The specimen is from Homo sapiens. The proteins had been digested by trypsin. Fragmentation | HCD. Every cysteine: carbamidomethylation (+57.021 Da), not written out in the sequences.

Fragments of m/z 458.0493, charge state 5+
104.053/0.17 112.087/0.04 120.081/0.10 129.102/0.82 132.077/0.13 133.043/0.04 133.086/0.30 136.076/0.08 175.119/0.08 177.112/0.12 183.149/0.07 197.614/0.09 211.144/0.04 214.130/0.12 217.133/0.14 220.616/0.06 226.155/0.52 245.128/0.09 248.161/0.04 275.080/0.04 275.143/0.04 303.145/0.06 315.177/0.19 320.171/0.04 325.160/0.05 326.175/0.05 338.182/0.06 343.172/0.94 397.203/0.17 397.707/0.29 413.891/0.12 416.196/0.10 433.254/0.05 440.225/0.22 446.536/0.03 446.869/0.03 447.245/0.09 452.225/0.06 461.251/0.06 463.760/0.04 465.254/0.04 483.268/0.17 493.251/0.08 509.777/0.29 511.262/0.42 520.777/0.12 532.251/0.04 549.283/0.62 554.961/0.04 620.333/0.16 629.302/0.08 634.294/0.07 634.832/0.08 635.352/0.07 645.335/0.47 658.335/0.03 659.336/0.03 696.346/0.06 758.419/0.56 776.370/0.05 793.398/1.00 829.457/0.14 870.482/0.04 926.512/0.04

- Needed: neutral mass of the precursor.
  2285.210 Da = 5 × (m/z − 1.00728).

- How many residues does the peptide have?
  19 residues in total.

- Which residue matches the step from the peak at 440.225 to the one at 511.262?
  The peaks are 71.037 apart, matching alanine (A) with residue mass 71.037.

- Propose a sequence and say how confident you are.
  RGEPAIYRPLDPKPFPNYR 0.99

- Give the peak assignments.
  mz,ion
112.087,imm R-NH3
120.081,imm F
136.076,imm Y
175.119,y1
183.149,int PL-CO
211.144,int PL
214.130,b2
217.133,int PF-CO
220.616,b4++
226.155,int PK
245.128,int PF
275.143,y4++
315.177,b8+++
320.171,y2-H2O
325.160,b3-H2O
338.182,y2
343.172,b3
397.203,y6++
433.254,int IYR
440.225,b4
452.225,y3
461.251,y7++
483.268,a5
493.251,b5-H2O
509.777,y8++
511.262,b5
532.251,y4-NH3
549.283,y4
554.961,y13+++
696.346,y5
776.370,y6-NH3
793.398,y6